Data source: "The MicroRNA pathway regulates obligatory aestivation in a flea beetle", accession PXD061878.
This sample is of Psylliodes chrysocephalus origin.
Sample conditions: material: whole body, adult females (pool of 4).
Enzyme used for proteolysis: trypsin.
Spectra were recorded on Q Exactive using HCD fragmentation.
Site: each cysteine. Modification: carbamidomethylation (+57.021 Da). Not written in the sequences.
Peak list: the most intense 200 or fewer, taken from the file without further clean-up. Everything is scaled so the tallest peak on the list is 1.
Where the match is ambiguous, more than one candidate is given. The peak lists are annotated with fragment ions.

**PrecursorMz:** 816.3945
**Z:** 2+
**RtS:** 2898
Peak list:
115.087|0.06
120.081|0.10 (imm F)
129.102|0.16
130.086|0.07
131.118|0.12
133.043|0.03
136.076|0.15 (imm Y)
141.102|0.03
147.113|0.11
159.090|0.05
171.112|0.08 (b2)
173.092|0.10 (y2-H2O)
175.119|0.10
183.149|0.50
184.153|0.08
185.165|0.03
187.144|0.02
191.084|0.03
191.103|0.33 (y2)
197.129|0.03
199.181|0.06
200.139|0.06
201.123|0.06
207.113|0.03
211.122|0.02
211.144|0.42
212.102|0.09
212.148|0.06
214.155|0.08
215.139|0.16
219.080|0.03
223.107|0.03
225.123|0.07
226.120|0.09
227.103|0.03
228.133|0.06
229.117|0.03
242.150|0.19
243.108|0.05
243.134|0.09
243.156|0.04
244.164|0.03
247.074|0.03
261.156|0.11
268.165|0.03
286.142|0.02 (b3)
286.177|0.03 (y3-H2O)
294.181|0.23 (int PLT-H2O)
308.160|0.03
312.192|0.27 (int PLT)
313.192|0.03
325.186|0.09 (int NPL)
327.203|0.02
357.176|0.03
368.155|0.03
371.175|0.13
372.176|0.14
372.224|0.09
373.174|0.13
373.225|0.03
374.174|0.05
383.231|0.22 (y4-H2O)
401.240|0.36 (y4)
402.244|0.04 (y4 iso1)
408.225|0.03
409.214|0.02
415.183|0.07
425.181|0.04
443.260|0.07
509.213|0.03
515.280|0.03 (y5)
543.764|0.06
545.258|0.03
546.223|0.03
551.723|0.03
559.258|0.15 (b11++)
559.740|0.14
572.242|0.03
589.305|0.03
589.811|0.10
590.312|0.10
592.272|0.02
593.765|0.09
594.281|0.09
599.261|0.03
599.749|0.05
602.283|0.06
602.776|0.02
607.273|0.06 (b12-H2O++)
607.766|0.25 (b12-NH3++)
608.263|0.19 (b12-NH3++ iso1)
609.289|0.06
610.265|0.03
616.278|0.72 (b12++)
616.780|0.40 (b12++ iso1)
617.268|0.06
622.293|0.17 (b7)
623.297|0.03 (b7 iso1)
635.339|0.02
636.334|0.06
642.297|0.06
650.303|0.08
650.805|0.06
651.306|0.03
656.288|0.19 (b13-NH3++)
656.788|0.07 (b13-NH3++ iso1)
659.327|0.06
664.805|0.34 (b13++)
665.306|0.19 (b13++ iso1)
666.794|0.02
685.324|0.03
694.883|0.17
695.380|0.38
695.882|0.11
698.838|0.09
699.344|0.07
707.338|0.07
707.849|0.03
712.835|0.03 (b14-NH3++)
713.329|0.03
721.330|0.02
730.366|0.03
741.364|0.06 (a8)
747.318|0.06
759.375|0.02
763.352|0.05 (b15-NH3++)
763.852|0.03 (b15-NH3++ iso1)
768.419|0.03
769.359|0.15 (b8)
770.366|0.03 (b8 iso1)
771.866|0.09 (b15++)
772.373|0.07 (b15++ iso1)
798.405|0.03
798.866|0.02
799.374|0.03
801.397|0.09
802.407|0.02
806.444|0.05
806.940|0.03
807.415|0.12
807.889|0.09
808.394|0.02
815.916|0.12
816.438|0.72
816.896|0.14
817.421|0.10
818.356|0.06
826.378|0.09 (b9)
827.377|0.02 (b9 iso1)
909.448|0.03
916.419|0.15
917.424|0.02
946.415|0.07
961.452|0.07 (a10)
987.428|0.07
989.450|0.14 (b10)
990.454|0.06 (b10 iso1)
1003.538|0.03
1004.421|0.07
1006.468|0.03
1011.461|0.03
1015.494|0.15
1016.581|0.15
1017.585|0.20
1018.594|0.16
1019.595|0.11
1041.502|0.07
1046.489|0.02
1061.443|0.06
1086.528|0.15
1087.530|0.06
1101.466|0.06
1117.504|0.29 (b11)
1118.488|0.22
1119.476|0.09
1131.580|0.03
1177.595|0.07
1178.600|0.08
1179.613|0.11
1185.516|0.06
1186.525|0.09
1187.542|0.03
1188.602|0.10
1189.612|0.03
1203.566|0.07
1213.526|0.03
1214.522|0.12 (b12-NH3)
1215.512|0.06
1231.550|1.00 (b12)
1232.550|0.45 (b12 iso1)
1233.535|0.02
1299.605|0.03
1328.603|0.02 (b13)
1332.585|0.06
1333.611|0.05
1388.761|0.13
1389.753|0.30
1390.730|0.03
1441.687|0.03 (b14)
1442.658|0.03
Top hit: IGDGAAHFGYQNPLTA 99%
Chemical formula: C73H106N20O23
Theoretical neutral mass: 1630.7740 Da
Mass error: +0.3 ppm
Matched intensity: 39%
Backbone bonds with an ion: 11 of 15
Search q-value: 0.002
Protein's organism: Psylliodes chrysocephalus
Precursor neutral mass: 1630.774 Da
Specificity: one end was not made by the enzyme
Stretches of unproven order: I1-G2, G4-H7